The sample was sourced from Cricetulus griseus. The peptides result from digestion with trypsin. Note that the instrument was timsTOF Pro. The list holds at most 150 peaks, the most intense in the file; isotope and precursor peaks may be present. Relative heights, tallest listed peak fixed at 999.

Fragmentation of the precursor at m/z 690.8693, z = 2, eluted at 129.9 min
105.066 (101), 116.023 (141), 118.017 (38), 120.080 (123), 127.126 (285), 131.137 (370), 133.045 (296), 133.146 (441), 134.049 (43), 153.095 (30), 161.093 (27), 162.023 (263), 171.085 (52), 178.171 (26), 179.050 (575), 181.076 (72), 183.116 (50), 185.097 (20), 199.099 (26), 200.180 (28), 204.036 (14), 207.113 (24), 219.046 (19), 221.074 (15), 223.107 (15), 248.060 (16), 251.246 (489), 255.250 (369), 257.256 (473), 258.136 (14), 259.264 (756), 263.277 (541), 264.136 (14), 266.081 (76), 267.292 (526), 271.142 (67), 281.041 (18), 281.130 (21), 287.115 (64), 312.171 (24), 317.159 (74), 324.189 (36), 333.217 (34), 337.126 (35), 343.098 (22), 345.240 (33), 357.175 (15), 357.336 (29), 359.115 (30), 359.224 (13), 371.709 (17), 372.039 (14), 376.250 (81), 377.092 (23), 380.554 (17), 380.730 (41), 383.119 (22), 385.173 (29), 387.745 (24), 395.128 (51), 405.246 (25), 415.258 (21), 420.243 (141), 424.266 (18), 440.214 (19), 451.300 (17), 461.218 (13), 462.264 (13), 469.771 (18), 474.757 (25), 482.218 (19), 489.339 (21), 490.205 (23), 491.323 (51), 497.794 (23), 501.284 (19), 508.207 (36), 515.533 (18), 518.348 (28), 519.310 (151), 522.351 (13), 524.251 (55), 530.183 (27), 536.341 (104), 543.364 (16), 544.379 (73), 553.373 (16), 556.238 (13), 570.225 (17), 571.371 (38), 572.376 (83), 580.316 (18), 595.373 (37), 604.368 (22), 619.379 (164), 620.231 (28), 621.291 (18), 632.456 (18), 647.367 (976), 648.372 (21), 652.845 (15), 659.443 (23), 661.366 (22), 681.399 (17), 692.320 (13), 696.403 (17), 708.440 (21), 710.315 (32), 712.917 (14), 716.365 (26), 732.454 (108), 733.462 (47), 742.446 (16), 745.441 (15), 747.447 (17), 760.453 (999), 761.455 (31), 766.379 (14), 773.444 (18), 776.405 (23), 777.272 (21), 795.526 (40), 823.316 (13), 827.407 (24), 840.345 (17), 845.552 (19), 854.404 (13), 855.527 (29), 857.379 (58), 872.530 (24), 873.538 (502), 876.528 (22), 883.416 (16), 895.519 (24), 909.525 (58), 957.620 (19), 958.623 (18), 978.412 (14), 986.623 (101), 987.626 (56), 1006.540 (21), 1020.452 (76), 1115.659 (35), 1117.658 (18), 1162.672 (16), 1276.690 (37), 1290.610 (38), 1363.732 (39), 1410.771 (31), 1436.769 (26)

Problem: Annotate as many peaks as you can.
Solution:
m/z 179.050: y1
m/z 266.081: y2
m/z 395.128: y3
m/z 508.207: y4
m/z 621.291: y5
m/z 420.243: b1
m/z 519.310: b2
m/z 647.367: b3
m/z 760.453: b4
m/z 873.538: b5
m/z 986.623: b6
m/z 1115.659: b7
m/z 490.205: y4-H2O
m/z 716.365: y6-H2O
m/z 742.446: b4-H2O
m/z 855.527: b5-H2O
m/z 491.323: a2
m/z 619.379: a3
m/z 732.454: a4
m/z 958.623: a6
m/z 133.045: immonium C(cam)
m/z 127.126: reporter ion
m/z 131.137: reporter ion
m/z 133.146: reporter ion
m/z 134.049: immonium C(cam) 13C
m/z 648.372: b3 13C
m/z 733.462: a4 13C
m/z 761.455: b4 13C
m/z 987.626: b6 13C

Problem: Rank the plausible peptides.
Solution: (tmtpro)-DVQIILESC(cam), probability 0.99

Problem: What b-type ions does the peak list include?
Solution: b1, b2, b3, b4, b5, b6 and b7.

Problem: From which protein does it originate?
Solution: Staphylococcal nuclease domain-containing protein (Snd1, A0A9J7JA06), residues 260 to 268 (other genes whose proteins hold it: 1).

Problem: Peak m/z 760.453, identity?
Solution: The ion b4 gives the peak at m/z 760.453; it corresponds to the first 4 residues (DVQI), charge 1+.

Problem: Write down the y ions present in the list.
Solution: y1, y2, y3, y4 and y5.